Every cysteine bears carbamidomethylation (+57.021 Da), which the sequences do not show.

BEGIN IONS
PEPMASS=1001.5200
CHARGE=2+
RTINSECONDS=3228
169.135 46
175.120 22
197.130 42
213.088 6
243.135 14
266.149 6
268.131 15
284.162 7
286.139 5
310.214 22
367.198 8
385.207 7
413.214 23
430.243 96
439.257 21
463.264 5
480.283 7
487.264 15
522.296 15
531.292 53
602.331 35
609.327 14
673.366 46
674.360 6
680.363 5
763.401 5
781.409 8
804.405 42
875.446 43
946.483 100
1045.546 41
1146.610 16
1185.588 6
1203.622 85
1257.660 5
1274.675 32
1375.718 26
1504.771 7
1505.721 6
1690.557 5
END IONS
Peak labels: y1 +R 175.12; y4 +PSA 430.24; y5 +T 531.29; y6 +A 602.33; y7 +A 673.37; y8 +M 804.41; y9 +A 875.45; y10 +A 946.48; y11 +V 1045.55; y12 +T 1146.61; y13 +G 1203.62; y14 +A 1274.68; y15 +T 1375.72; y16 +E 1504.77; b3 +TSP 286.14; b4 +V 385.21; y4-NH3 413.21; y13-H2O 1185.59; b3-H2O 268.13; b4-H2O 367.20; b5-H2O 480.28; b6-H2O 609.33; b8-H2O 781.41; internal-PV-CO 169.14; internal-PV 197.13; internal-LE 243.14; internal-SPV 284.16; internal-PVL 310.21; internal-PVLE 439.26
ID: TSPVLETAGTVAAMAATPSAR
Reliability: high
Competing matches: -
Monoisotopic mass: 2001.0201 Da
Bond coverage: 16 of 20
Protein match: Pseudouridylate synthase TRUB1 (TRUB1, Q8WWH5)
Location: 18-38
Observed mass: 2001.025 Da
Residues the ladder does not order: T1-P3, P18-A20

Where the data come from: Origin (species): Homo sapiens. Fragmented by HCD.